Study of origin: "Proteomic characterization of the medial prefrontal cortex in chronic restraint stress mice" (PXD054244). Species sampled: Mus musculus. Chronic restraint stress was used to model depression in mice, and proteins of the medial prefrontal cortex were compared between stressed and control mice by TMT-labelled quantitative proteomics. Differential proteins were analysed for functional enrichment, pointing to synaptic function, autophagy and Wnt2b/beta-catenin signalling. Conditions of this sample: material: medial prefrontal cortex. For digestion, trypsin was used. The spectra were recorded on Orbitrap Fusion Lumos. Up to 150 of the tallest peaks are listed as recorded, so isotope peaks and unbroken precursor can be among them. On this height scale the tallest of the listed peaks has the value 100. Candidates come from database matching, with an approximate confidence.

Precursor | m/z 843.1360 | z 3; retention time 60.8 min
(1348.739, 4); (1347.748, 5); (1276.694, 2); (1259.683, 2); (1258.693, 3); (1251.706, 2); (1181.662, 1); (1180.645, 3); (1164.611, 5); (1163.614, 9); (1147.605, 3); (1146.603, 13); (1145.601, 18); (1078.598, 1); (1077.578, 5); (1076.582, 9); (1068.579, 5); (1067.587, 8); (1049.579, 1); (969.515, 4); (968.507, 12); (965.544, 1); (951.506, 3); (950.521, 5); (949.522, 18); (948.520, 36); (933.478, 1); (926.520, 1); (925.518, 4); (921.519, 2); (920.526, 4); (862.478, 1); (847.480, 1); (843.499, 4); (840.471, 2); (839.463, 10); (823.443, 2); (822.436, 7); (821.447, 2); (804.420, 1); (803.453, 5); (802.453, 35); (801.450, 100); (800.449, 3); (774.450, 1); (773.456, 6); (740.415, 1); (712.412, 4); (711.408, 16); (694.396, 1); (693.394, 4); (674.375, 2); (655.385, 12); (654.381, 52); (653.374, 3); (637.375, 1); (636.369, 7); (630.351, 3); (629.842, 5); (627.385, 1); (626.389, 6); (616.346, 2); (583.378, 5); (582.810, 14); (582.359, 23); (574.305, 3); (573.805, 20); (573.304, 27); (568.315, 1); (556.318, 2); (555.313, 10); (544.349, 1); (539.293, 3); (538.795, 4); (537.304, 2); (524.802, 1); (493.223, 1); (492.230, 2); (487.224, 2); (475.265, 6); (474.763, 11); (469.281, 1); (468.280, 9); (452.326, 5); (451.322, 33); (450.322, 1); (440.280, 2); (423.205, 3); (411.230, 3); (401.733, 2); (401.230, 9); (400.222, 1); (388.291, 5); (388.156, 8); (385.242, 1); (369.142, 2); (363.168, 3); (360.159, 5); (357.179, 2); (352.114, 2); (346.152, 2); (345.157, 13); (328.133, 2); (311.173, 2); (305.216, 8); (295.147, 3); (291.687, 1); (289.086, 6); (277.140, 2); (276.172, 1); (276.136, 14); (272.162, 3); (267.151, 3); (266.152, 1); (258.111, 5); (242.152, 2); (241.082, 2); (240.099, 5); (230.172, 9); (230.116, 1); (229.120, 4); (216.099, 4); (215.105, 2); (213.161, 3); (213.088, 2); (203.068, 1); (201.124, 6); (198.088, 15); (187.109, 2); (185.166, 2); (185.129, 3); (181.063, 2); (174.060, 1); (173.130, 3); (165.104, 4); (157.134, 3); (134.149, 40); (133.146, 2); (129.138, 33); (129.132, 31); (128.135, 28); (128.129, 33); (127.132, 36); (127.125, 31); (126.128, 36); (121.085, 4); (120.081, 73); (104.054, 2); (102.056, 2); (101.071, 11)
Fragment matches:
801.450,b4
120.081,immonium F
654.381,b3
134.149,reporter
127.132,reporter
948.520,b5
126.128,reporter
802.453,b4 iso1
129.138,reporter
128.129,reporter
451.322,y1
129.132,reporter
127.125,reporter
128.135,reporter
582.359,y2
949.522,b5 iso1
1145.601,b7-18
711.408,y3
198.088,QS-18 internal
276.136,FQ internal
345.157,FQS-18 internal
1146.603,b7-18 iso1
968.507,y5
655.385,b3 iso1
101.071,immonium Q
555.313,b2
839.463,y4
468.280,b1
1076.582,b6
1163.614,b7
305.216,cleaved tag
1067.587,y6
636.369,b3-18
822.436,y4-17
201.124,SL internal
773.456,a4
626.389,a3
950.521,b5 iso2
1164.611,b7 iso1
1077.578,b6 iso1
803.453,b4 iso2
258.111,EQ internal
240.099,EQ-18 internal
452.326,y1 iso1
1347.748,b9
693.394,y3-18
969.515,y5 iso1
712.412,y3 iso1
121.085,immonium F iso1
229.120,VE internal
216.099,QS internal
920.526,a5
1348.739,b9 iso1
295.147,FF internal
363.168,FQS internal
185.129,LA internal
157.134,LA-28 internal
423.205,FFQ internal
272.162,SLA internal
1147.605,b7-18 iso2
173.130,SL-28 internal
267.151,FF-28 internal
1258.693,b8-18
213.161,IV internal
411.230,y4-18^2+
102.056,immonium E
537.304,b2-18
185.166,IV-28 internal
821.447,y4-18
104.054,immonium M
187.109,SV internal
277.140,FQ internal iso1
556.318,b2 iso1
840.471,y4 iso1
674.375,y9-17^2+
823.443,y4-17 iso1
440.280,a1
357.179,VEQ internal
1276.694,b8
1251.706,y8
133.146,reporter
637.375,b3-18 iso1
230.116,EQ-28 internal
400.222,QSLA internal
291.687,y2^2+
694.396,y3-18 iso1
1049.579,y6-18
469.281,b1 iso1
Putative IDs:
- [TMTpro]-YSVFFQSLAIVEQEMK[TMTpro], probability 0.99
PTMs: a TMTpro tag on the N-terminus and a TMTpro tag on K16
Molecular formula: C105[13C]14H185N21[15N]4O32S
Share of listed intensity explained: 81%
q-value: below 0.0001
Species: Mus musculus
Order taken from the database: none